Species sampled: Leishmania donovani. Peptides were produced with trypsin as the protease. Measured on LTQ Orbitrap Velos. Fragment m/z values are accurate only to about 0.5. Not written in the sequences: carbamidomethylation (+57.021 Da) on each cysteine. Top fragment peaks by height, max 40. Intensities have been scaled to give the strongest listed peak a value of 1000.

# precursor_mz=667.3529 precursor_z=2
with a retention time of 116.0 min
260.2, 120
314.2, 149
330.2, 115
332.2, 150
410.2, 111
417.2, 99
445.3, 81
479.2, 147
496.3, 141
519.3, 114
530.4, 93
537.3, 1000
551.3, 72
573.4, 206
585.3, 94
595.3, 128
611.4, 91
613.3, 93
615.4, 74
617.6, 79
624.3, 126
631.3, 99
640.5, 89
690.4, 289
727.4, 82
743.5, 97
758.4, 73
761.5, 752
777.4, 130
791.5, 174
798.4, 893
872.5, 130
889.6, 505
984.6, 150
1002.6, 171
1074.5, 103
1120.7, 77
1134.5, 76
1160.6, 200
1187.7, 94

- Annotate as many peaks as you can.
  y(2) 260.2, y(5) 530.4, y(6) 690.4, y(7) 761.5, y(8) 889.6, y(9) 1002.6, b(3) 332.2, b(4) 445.3, b(5) 573.4, b(10) 1074.5, b(11) 1187.7, y(8)-NH3 872.5, y(9)-H2O 984.6, b(3)-H2O 314.2, a(4) 417.2

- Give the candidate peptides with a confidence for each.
  1. LSMLQACNGVLK - 99%